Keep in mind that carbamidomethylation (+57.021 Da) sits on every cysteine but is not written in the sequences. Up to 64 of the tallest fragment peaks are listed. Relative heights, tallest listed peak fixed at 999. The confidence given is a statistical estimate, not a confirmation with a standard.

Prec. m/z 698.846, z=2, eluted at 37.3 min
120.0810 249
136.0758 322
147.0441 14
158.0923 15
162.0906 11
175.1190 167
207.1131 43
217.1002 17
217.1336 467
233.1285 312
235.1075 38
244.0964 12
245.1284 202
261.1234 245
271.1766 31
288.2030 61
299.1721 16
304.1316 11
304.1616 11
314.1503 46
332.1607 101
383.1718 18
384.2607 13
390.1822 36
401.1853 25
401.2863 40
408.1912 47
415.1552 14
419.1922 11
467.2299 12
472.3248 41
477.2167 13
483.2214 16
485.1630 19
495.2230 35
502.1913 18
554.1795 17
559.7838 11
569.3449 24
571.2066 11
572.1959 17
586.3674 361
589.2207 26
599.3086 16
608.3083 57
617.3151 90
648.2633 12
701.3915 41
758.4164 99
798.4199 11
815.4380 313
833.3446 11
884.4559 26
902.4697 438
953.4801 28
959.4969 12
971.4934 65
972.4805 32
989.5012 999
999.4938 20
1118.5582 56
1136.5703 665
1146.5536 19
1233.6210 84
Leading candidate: YPFSSGGDNAILR [secure, 99%]
Modified residues: none
Elemental formula: C62H93N17O20
Peak identities:
120.0810 249 Imm-F
136.0758 322 Imm-Y
147.0441 14 unassigned
158.0923 15 y1-17
162.0906 11 unassigned
175.1190 167 y1
207.1131 43 FS-28 internal
217.1002 17 unassigned
217.1336 467 PF-28 internal
233.1285 312 a2
235.1075 38 FS internal
244.0964 12 unassigned
245.1284 202 PF internal
261.1234 245 b2
271.1766 31 y2-17
288.2030 61 y2
299.1721 16 NAI internal
304.1316 11 unassigned
304.1616 11 unassigned
314.1503 46 PFS-18 internal
332.1607 101 PFS internal
383.1718 18 unassigned
384.2607 13 y3-17
390.1822 36 b3-18
401.1853 25 unassigned
401.2863 40 y3
408.1912 47 b3
415.1552 14 unassigned
419.1922 11 PFSS internal
467.2299 12 a4
472.3248 41 y4
477.2167 13 b4-18
483.2214 16 unassigned
485.1630 19 unassigned
495.2230 35 b4
502.1913 18 unassigned
554.1795 17 unassigned
559.7838 11 y11-18^2
569.3449 24 y5-17
571.2066 11 unassigned
572.1959 17 unassigned
586.3674 361 y5
589.2207 26 unassigned
599.3086 16 unassigned
608.3083 57 y12-18^2
617.3151 90 y12^2
648.2633 12 unassigned
701.3915 41 y6
758.4164 99 y7
798.4199 11 unassigned
815.4380 313 y8
833.3446 11 unassigned
884.4559 26 y9-18
902.4697 438 y9
953.4801 28 unassigned
959.4969 12 unassigned
971.4934 65 y10-18
972.4805 32 y10-17
989.5012 999 y10
999.4938 20 unassigned
1118.5582 56 y11-18
1136.5703 665 y11
1146.5536 19 unassigned
1233.6210 84 y12

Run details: Sample conditions: run type: standard. Tandem mass spectra were obtained by HCD. Sample: chemically synthesised peptides.